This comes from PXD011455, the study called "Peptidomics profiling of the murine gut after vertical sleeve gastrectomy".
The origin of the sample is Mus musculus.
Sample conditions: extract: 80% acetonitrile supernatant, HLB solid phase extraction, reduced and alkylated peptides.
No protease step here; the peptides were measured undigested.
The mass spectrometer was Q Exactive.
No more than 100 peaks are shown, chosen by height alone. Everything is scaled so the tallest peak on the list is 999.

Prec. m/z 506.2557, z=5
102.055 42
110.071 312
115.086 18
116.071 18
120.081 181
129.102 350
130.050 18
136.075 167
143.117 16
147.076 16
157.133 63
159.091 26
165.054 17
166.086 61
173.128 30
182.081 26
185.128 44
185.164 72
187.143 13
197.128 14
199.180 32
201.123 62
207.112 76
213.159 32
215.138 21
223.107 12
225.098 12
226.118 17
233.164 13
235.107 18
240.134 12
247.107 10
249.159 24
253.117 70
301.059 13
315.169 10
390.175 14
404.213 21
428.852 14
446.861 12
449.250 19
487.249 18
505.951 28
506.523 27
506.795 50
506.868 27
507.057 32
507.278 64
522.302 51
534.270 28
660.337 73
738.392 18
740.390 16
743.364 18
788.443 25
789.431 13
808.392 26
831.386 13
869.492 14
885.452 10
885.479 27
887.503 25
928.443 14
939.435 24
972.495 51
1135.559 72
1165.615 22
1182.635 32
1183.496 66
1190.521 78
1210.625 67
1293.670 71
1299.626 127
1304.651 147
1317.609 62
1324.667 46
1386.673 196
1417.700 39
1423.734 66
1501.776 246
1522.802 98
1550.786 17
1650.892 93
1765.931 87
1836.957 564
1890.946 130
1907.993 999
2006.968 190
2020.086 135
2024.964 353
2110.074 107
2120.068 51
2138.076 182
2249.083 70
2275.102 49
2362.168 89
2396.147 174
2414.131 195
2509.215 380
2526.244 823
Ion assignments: Imm-E (102.055), Imm-H (110.071), Imm-F (120.081), y1 (166.086), a2 (233.164), y2-H2O (235.107), y2 (253.117), y3 (390.175), b11+++ (404.213), b6 (660.337), b7 (788.443), b8-H2O (869.492), b8 (887.503), a11 (1182.635), b11 (1210.625), y12 (1317.609), b12 (1324.667), b19-H2O (2006.968), b19 (2024.964), a20 (2110.074), b20-H2O (2120.068), b20 (2138.076), y21-H2O (2249.083), b21 (2275.102), b22 (2362.168), y22-H2O (2396.147), y22 (2414.131)
Candidate: LFRGGEKVGEHNGGRDLDSLHSF (90%)
Matched intensity: 29%
From protein: Thioredoxin domain-containing protein 5 (Txndc5, Q91W90)
Neutral mass: 2526.242 Da
Order taken from the database: F2-E6, G9-H11, G13-S19